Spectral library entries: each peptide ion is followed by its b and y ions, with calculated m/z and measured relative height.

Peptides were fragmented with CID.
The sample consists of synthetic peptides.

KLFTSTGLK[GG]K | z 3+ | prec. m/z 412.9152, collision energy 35
147.113;4 y1
242.186;3 b2
251.671;17 y3++
280.182;36 y4++
330.706;65 y5++
339.695;1 b6++
368.205;2 b7++
374.222;3 y6++
389.251;46 y2
424.747;3 b8++
490.302;14 b4
498.280;16 y8++
502.335;31 y3
545.816;13 b9++
554.822;21 y9++
559.356;100 y4
577.334;21 b5
660.404;16 y5
678.382;13 b6
735.404;14 b7
747.436;2 y6
848.488;4 b8

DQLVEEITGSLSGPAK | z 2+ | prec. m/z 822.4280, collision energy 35
244.093;9 b2
315.203;12 y3
357.177;21 b3
358.701;7 y8++
372.224;48 y4
409.224;3 y9++
456.245;22 b4
459.256;42 y5
465.766;2 y10++
530.288;4 y11++
572.340;27 y6
585.288;11 b5
594.809;5 y12++
644.343;6 y13++
659.372;41 y7
700.885;13 y14++
714.330;27 b6
716.394;100 y8
764.914;62 y15++
817.441;3 y9
827.415;6 b7
928.462;59 b8
930.525;36 y10
985.484;19 b9
1059.568;29 y11
1072.516;16 b10
1185.600;13 b11
1188.611;63 y12
1272.632;41 b12
1287.679;18 y13
1329.653;21 b13
1400.763;10 y14
1426.706;2 b14
1497.743;17 b15

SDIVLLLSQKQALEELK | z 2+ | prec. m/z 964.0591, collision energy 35
316.150;9 b3
389.239;5 y3
415.219;13 b4
518.282;14 y4
528.303;24 b5
543.811;1 y9++
587.327;2 y10++
613.361;11 b11++
631.366;11 y5
641.387;29 b6
643.869;3 y11++
648.880;11 b12++
700.411;11 y12++
702.403;25 y6
705.422;4 b13++
754.471;22 b7
756.953;23 y13++
769.943;9 b14++
806.488;15 y14++
830.462;26 y7
834.464;9 b15++
841.503;15 b8
863.030;30 y15++
891.006;9 b16++
920.543;12 y16++
969.562;4 b9
1086.615;23 y9
1097.656;8 b10
1173.647;100 y10
1225.715;15 b11
1286.731;76 y11
1296.752;19 b12
1399.816;37 y12
1409.836;18 b13
1512.900;21 y13
1538.879;12 b14
1611.968;2 y14
1667.921;16 b15
1781.005;7 b16

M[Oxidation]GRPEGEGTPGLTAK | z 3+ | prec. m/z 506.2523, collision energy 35
294.134;46 b5++
319.198;2 y3
322.645;2 b6++
344.205;3 y7++
361.165;4 b3
372.716;6 y8++
387.166;27 b7++
415.677;12 b8++
432.282;2 y4
465.748;3 y10++
466.201;100 b9++
489.303;10 y5
530.269;1 y11++
578.796;4 y12++
586.356;92 y6
587.261;28 b5
599.780;1 b12++
644.282;3 b6
650.304;1 b13++
685.357;6 y14++
687.404;4 y7
744.425;11 y8
773.325;10 b7
830.346;6 b8
931.394;14 b9

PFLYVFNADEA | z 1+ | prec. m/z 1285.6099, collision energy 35
358.213;2 b3
519.205;2 y5
521.276;15 b4
620.344;39 b5
666.273;10 y6
765.341;14 y7
767.413;50 b6
881.456;26 b7
928.405;9 y8
952.493;54 b8
1041.489;10 y9
1067.520;100 b9
1188.557;2 y10
1196.562;96 b10

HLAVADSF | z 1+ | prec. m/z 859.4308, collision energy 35
251.150;12 b2
322.187;21 b3
368.145;1 y3
421.256;66 b4
439.182;9 y4
492.293;47 b5
538.251;6 y5
607.320;99 b6
609.288;36 y6
694.352;100 b7
722.372;14 y7

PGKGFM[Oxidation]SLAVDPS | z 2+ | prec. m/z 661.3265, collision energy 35
203.103;25 y2
283.176;2 b3
318.130;12 y3
417.198;1 y4
453.231;2 b9++
487.266;2 b5
488.235;4 y5
502.765;2 b10++
560.279;55 b11++
584.289;1 y11++
601.319;2 y6
608.805;18 b12++
634.302;13 b6
688.351;1 y7
721.334;1 b7
834.418;11 b8
835.387;4 y8
905.455;8 b9
1004.523;30 b10
1119.550;100 b11

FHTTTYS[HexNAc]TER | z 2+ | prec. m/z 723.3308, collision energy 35
285.135;92 b2
304.162;3 y2
386.182;23 b3
405.209;1 y3
487.230;6 b4
588.278;11 b5
636.275;2 b9++
649.797;12 y9++
695.321;28 y4
751.341;11 b6
858.384;31 y5
959.432;45 y6
1060.479;36 y7
1142.500;2 b8
1161.527;100 y8
1271.543;2 b9

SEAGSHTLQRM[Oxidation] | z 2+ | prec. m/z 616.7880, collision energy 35
217.082;7 b2
288.119;2 b3
322.154;10 y2
345.140;1 b4
392.185;4 b8++
401.205;7 y6++
432.173;7 b5
450.213;25 y3
473.232;19 y8++
508.751;100 y9++
534.265;46 b10++
563.297;30 y4
569.231;17 b6
573.272;6 y10++
664.345;33 y5
670.279;12 b7
783.363;6 b8
801.404;23 y6
888.436;2 y7
911.422;15 b9
945.457;7 y8
1067.523;4 b10

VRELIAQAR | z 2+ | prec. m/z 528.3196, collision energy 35
175.119;16 y1
246.156;5 y2
256.177;18 b2
341.716;3 b6++
374.215;9 y3
385.219;14 b3
405.745;3 b7++
441.264;2 b8++
445.252;49 y4
478.785;18 y8++
498.303;15 b4
558.336;34 y5
611.388;37 b5
671.420;47 y6
682.425;26 b6
800.462;100 y7
810.483;39 b7
881.520;34 b8

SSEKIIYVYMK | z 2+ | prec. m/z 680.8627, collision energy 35
273.150;1 b5++
278.153;12 y2
304.114;3 b3
411.224;1 b7++
432.209;16 b4
441.217;31 y3
460.758;7 b8++
529.309;18 y8++
540.285;17 y4
542.290;2 b9++
545.293;46 b5
593.831;15 y9++
607.810;4 b10++
637.347;15 y10++
658.377;32 b6
703.348;45 y5
816.432;100 y6
821.440;13 b7
920.509;26 b8
929.516;83 y7
1057.611;17 y8
1083.572;20 b9
1186.654;6 y9
1214.613;12 b10

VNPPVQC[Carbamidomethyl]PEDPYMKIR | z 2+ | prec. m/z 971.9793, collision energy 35
795.382;2 b7
807.455;19 y6
865.424;100 y14++
922.482;3 y7
1136.504;5 b10
1148.577;4 y9
1308.608;3 y10
1436.666;1 y11
1632.787;1 y13